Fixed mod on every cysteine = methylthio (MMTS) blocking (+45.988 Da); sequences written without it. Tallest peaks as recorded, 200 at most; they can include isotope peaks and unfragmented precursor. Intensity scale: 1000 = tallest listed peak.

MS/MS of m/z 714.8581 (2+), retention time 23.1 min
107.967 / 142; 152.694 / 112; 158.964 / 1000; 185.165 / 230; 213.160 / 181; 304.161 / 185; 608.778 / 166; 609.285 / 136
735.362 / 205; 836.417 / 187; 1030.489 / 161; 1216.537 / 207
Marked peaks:
y2 304.161
y6 735.362
y7 836.417
y9 1030.489
y11 1216.537
y11++ 608.778
b2 213.160
a2 185.165
y11++ isotope 609.285
Assignment: IVADGHTSSKEER
Confidence: fairly high, 90%
Elemental formula: C58H97N19O23 | Calculated mass: 1427.7005 Da | Precursor error: +0.8 ppm | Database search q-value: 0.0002 | Protein: Oligomycin resistance ATP-dependent permease YOR1 (YOR1, P53049) | Order taken from the database: I1-V2, A3-D4, G5-H6, S8-E11, E12-R13

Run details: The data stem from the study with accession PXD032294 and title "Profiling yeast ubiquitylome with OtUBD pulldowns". The sample was prepared from Saccharomyces cerevisiae. Experimental condition: material: whole cell lysate, affinity pulldown eluate; medium: YPD; time: mid-exponential phase. The proteins had been digested by trypsin. The instrument used was Q Exactive.